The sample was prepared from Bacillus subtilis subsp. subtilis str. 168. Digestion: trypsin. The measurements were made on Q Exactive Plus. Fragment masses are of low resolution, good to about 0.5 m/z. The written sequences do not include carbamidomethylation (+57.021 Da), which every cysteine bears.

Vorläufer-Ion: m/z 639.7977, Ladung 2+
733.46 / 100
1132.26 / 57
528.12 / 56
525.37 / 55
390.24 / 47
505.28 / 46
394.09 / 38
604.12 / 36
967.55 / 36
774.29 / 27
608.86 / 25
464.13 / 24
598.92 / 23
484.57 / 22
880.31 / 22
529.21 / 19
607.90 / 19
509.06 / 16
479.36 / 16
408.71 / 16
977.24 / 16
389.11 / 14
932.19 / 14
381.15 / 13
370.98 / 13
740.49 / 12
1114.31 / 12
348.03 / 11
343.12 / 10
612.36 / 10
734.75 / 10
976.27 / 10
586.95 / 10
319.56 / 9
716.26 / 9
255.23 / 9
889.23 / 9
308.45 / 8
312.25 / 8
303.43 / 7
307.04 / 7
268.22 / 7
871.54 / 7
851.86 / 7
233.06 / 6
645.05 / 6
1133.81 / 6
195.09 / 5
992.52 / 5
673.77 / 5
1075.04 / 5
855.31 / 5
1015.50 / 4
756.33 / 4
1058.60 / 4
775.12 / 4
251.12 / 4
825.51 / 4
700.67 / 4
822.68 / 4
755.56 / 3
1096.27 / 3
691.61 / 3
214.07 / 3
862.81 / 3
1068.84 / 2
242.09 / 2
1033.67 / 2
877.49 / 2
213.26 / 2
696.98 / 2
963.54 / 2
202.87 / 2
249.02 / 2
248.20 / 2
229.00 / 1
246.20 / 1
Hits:
1. [Gln->pyro-Glu]-QSLSM[Oxidation]VEDSGVK (prob. 99%)
Modifications: cyclisation to pyroglutamate on the N-terminus and oxidation on M5
Matched intensity: 46%
Protein: Nucleoid occlusion protein (noc, P37524)
Location: 252-263
Species: Bacillus subtilis
Peak annotations:
y2	246.20
b3	312.25
b4-H2O	381.15
y4	390.24
y9²⁺	484.57
y5	505.28
b5-H2O	528.12
y7-NH3	716.26
y7	733.46
b7-H2O	756.33
b7	774.29
b7 iso1	775.12
b8-H2O	871.54
y8	880.31
b8	889.23
y9	967.55
b9	976.27
b10-H2O	1015.50
b11	1132.26